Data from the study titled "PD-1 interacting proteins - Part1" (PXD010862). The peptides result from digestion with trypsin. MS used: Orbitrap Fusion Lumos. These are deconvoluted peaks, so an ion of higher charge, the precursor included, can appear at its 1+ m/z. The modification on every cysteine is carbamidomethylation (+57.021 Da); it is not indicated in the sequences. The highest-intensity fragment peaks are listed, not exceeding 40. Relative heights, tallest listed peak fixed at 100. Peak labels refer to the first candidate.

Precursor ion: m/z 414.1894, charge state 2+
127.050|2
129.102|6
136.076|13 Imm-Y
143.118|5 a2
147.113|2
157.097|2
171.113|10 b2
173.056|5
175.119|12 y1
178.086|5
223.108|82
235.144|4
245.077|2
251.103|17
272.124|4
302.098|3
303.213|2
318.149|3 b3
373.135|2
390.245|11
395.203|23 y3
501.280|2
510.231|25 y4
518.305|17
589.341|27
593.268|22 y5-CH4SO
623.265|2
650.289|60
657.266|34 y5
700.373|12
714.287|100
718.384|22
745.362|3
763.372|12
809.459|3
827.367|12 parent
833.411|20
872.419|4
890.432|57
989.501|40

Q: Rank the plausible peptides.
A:
#1 GLM[+15.9949]N[+0.9840]GYR, probable

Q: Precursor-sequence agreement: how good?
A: Theoretical m/z = 414.1894, thus error = -0.1 ppm.

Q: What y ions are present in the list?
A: y1, y3, y4 and y5.

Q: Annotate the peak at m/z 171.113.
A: m/z 171.113 is assigned as b2, that is, the first 2 residues (GL), charge 1+.